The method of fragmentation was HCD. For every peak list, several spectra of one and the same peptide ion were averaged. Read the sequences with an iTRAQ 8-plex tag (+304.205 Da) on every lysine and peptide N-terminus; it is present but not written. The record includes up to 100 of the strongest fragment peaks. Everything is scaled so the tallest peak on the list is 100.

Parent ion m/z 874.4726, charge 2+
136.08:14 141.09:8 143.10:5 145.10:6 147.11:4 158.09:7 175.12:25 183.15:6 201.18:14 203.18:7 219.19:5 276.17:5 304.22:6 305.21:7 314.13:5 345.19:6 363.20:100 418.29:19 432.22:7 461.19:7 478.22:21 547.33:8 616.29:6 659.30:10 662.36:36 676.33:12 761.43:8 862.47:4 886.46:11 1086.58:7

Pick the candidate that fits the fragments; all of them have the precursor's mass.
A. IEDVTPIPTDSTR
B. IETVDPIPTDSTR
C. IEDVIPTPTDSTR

A, which is IEDVTPIPTDSTR. Matched b and y ions stand at 12 for A, 9 for B and 10 for C.

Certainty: secure
Peaks accounted for:
- 158.09: y1-NH3
- 175.12: y1
- 276.17: y2
- 305.21: whole tag
- 314.13: int PTD
- 345.19: y3-H2O
- 363.20: y3
- 418.29: b1
- 461.19: y4-NH3
- 478.22: y4
- 547.33: b2
- 659.30: y6-NH3
- 662.36: b3
- 676.33: y6
- 761.43: b4
- 862.47: b5
- 886.46: y8
- 1086.58: y10